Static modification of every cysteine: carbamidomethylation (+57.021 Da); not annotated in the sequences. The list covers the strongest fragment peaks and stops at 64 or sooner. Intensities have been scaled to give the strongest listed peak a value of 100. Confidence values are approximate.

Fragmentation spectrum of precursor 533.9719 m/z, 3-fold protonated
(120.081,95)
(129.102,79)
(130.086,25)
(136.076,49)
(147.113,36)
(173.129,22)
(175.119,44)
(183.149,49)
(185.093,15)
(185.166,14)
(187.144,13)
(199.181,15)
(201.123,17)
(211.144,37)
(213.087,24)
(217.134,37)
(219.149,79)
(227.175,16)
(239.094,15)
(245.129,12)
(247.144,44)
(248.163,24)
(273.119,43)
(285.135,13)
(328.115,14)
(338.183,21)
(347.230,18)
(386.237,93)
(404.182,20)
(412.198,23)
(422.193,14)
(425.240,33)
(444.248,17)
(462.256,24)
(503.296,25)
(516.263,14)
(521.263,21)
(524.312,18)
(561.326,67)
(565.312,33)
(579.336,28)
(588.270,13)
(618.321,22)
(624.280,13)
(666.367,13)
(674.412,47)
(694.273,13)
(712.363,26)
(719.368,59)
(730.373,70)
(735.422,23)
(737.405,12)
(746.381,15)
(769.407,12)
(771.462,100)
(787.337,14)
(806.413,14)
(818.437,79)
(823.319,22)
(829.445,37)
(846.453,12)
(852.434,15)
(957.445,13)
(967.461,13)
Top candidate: SGQIKSEVPLVDVTK [99%]
Modified residues: none
Molecular formula: C70H122N18O24
Calculated monoisotopic mass: 1598.8879 Da
Error: +3.7 ppm
Intensity explained: 39%
Cleavages seen: 9 of 14
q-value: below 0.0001
Order taken from the database: S1-Q3, I4-E7
Annotated peaks:
| m/z | ion |
|---|---|
| 129.102 | y(1)-H2O |
| 130.086 | y(1)-NH3 |
| 147.113 | y(1) |
| 248.163 | y(2) |
| 273.119 | b(3) |
| 347.230 | y(3) |
| 386.237 | y(7) 2+ |
| 425.240 | internal PLVD |
| 444.248 | y(4)-H2O |
| 462.256 | y(4) |
| 524.312 | internal PLVDV |
| 561.326 | y(5) |
| 674.412 | y(6) |
| 712.363 | b(7)-H2O |
| 730.373 | b(7) |
| 771.462 | y(7) |
| 829.445 | b(8) |
Likely co-fragmented peptide: FVVTDGGITR [z=2] - y(1) 175.119, b(2) 247.144, y(5) 503.296, y(6) 618.321, y(7) 719.368, y(8) 818.437

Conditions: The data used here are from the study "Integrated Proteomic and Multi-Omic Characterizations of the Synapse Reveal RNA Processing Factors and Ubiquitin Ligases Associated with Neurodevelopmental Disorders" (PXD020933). The study's record names Homo sapiens and Mus musculus. Sample conditions: strain: hiPSC-derived induced neurons; material: induced neurons; time: 3 weeks; extract: postsynaptic density fraction. enzyme=trypsin. Mass spectrometer Q Exactive, fragmentation HCD.